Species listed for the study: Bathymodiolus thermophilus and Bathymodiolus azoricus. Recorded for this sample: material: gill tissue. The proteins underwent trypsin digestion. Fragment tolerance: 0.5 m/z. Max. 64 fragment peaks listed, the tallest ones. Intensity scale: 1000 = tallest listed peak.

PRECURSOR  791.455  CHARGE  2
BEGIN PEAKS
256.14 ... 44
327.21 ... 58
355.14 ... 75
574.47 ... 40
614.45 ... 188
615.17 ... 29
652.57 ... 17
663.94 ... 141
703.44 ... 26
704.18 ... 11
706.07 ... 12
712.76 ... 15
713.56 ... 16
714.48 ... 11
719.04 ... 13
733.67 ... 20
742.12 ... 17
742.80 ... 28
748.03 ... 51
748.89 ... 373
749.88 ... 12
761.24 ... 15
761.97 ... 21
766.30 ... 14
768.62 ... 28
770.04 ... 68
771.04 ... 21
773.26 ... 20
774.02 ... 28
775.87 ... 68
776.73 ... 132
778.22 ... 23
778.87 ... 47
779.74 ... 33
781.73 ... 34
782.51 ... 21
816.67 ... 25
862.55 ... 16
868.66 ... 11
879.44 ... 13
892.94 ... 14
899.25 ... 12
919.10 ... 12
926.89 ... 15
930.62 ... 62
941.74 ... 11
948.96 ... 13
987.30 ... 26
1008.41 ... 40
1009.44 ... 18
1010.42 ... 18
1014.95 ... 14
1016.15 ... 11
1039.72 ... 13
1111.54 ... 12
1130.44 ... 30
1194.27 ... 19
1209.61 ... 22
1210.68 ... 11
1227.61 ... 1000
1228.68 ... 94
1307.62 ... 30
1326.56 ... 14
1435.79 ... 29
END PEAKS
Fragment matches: 574.47 -> y4; 703.44 -> y5 +E; 930.62 -> y7 +NL; 1130.44 -> y9 +SI; 1227.61 -> y10 +P; 614.45 -> y10++; 663.94 -> y11++ +V; 256.14 -> b3 +VGV; 355.14 -> b4 +V; 1008.41 -> b10; 1307.62 -> b12 +WI; 1435.79 -> b13 +Q; 1209.61 -> y10-H2O; 327.21 -> a4; 1009.44 -> b10 M+1; 1228.68 -> y10 M+1
Best candidate: VGVVPSINLEWIQK 0.99
Mods: none | Molecular formula: C74H120N18O20 | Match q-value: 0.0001 | Precursor neutral mass: 1580.895 Da